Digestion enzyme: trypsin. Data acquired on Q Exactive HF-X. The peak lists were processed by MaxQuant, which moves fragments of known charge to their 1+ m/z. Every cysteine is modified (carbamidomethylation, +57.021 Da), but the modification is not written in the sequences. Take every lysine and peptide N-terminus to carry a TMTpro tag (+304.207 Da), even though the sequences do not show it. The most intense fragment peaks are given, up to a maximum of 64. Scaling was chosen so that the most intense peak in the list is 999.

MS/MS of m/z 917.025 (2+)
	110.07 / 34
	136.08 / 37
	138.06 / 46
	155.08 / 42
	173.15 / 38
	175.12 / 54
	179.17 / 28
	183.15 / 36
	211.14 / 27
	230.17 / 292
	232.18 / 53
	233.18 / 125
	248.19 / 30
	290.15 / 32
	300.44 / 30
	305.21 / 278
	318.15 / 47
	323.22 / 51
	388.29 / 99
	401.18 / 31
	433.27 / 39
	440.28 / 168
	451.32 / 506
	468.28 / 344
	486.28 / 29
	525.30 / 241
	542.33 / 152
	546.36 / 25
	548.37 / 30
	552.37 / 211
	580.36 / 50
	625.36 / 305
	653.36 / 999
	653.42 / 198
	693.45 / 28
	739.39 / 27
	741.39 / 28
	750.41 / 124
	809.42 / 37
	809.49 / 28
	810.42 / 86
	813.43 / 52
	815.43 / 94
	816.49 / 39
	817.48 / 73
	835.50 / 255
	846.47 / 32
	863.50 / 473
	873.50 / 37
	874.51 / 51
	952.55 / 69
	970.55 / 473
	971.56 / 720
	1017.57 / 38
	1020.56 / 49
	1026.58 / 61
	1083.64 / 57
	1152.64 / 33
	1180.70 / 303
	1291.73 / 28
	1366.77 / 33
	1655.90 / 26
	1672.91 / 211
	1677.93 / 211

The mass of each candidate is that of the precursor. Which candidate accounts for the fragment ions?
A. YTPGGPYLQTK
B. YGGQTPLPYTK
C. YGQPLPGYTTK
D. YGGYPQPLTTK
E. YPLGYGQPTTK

C, namely YGQPLPGYTTK. Matches (b and y ions) = 3 for A, 4 for B, 15 for C, 5 for D and 4 for E.

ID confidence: confident
Fragment matches:
  451.32 y1
  552.37 y2
  653.42 y3
  816.49 y4
  873.50 y5
  970.55 y6
  1083.64 y7
  542.33 y7(2+)
  1180.70 y8
  468.28 b1
  525.30 b2
  653.36 b3
  750.41 b4
  863.50 b5
  1017.57 b7
  952.55 y6-H2O
  1291.73 y9-NH3
  846.47 b5-NH3
  440.28 a1
  625.36 a3
  835.50 a5
  155.08 int(PG)
  183.15 int(PL-CO)
  211.14 int(PL)
  318.15 int(PGY)
  136.08 immonium Y
  305.21 intact tag